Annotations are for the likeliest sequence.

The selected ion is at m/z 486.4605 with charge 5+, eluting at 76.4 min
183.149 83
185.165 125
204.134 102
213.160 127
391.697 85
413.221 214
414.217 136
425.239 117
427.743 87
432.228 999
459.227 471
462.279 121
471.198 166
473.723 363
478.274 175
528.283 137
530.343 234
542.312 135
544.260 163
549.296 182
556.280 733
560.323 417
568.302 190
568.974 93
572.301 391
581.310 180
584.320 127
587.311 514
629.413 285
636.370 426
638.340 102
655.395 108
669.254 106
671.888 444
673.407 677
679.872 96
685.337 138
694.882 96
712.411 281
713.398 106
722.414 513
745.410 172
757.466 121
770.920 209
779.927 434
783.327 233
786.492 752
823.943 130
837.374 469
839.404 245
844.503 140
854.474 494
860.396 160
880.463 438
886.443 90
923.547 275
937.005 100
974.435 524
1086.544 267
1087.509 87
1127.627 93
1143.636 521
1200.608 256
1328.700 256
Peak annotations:
m/z 204.134: y2
m/z 432.228: y4
m/z 560.323: y5
m/z 673.407: y6
m/z 786.492: y7
m/z 923.547: y8
m/z 462.279: y8++
m/z 1143.636: y10
m/z 636.370: y11++
m/z 671.888: y12++
m/z 722.414: y13++
m/z 779.927: y14++
m/z 549.296: y15+++
m/z 568.302: y16+++
m/z 880.463: y17++
m/z 587.311: y17+++
m/z 937.005: y18++
m/z 213.160: b2
m/z 459.227: b4
m/z 556.280: b5
m/z 414.217: y4-H2O
m/z 770.920: y14-H2O++
m/z 185.165: a2
m/z 528.283: a5
Peptide: IVMDPLGGSDTAKGYHLLKPMGK
Conf.: high, 99%
PTMs: none; Elemental formula: C108H178N28O31S2; Matched intensity: 54%; Protein: Synaptic vesicle membrane protein VAT-1 homolog (Vat1, Q62465); Protein's organism: Mus musculus; Observed mass: 2427.266 Da; Cleavage: one end was not made by the enzyme

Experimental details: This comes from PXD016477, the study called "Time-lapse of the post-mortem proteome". Species of origin: Mus musculus. Sample details: strain: CBB6F1; material: mandible (dentary); genotype: wild type; treatment: post-mortem at 21 °C; time: 24 h post-mortem. The digesting enzyme was trypsin. Instrument | Q Exactive.